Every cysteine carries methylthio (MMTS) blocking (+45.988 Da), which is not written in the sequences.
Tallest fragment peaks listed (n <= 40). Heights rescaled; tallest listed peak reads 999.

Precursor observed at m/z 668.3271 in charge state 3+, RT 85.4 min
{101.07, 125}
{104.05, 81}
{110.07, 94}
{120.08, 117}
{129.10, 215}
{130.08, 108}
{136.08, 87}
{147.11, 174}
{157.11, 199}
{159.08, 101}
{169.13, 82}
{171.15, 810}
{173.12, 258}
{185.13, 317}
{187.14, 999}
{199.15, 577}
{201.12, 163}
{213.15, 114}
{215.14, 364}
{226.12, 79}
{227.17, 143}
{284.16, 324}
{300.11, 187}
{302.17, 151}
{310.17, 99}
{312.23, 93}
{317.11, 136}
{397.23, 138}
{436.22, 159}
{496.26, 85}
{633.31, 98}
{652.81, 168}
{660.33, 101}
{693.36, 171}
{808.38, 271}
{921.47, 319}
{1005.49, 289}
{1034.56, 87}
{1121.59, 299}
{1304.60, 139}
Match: VVLASNDPSDPFQHWYK (strong)
Chemical formula: C93H131N23O27 | Precursor error: +0.5 ppm | Share of listed intensity explained: 26% | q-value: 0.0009
What each peak is: 171.15 a2 | 1005.49 y7 | 652.81 y10++ | 1304.60 y10 | 317.11 int(SND) | 120.08 immonium F | 310.17 y2 | 633.31 y4 | 110.07 immonium H | 312.23 b3 | 136.08 immonium Y | 496.26 y3
Probably co-isolated: TLSIIDSGIGMTK, 2+, precursor 668.36. Ions: 215.14 b2 | 302.17 b3 | 436.22 y4 | 693.36 y7 | 808.38 y8 | 921.47 y9 | 1034.56 y10 | 1121.59 y11

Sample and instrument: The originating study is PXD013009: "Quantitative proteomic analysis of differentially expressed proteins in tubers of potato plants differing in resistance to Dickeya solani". The specimen is from Solanum tuberosum. Sample conditions: material: tuber tissue. The proteins underwent trypsin digestion. Note that the instrument was Q Exactive.